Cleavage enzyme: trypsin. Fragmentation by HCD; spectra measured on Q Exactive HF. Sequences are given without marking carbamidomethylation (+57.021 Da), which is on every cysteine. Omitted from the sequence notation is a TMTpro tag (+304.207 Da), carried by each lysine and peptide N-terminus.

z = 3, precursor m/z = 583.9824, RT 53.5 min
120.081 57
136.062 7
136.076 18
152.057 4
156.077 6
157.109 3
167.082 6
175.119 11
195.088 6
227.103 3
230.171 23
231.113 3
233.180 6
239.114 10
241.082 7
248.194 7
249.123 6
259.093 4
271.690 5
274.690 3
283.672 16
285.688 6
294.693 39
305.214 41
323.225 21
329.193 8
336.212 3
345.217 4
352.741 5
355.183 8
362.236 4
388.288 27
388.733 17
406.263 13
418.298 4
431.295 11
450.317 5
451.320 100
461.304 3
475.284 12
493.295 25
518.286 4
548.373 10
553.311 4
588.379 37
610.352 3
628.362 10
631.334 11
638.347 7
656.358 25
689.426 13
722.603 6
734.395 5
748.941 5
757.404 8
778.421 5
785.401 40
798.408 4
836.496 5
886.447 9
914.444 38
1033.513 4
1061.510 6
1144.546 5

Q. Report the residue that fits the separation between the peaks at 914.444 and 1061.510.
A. The gap equals 147.066 and corresponds to phenylalanine (F), which has a residue mass of 147.068.

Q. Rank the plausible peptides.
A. TSYEEFTHK (99%)

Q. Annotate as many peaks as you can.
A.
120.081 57 F immonium
136.062 7 unassigned
136.076 18 Y immonium
152.057 4 unassigned
156.077 6 unassigned
157.109 3 unassigned
167.082 6 unassigned
175.119 11 unassigned
195.088 6 unassigned
227.103 3 unassigned
230.171 23 unassigned
231.113 3 int. FT-H2O
233.180 6 unassigned
239.114 10 int. TH
241.082 7 int. EE-H2O
248.194 7 unassigned
249.123 6 int. FT
259.093 4 int. EE
271.690 5 unassigned
274.690 3 unassigned
283.672 16 unassigned
285.688 6 unassigned
294.693 39 y2(2+)
305.214 41 tag ion
323.225 21 unassigned
329.193 8 unassigned
336.212 3 y3-H2O(2+)
345.217 4 y3(2+)
352.741 5 unassigned
355.183 8 unassigned
362.236 4 unassigned
388.288 27 unassigned
388.733 17 unassigned
406.263 13 b1
418.298 4 unassigned
431.295 11 unassigned
450.317 5 unassigned
451.320 100 y1
461.304 3 unassigned
475.284 12 b2-H2O
493.295 25 b2
518.286 4 unassigned
548.373 10 unassigned
553.311 4 unassigned
588.379 37 y2
610.352 3 unassigned
628.362 10 a3
631.334 11 unassigned
638.347 7 b3-H2O
656.358 25 b3
689.426 13 y3
722.603 6 unassigned
734.395 5 unassigned
748.941 5 unassigned
757.404 8 a4
778.421 5 unassigned
785.401 40 b4
798.408 4 unassigned
836.496 5 y4
886.447 9 a5
914.444 38 b5
1033.513 4 a6
1061.510 6 b6
1144.546 5 b7-H2O

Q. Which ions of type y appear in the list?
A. y1, y2, y3 and y4.

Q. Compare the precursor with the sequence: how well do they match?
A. That is an error of +1.3 ppm, since the calculated m/z is 583.9816.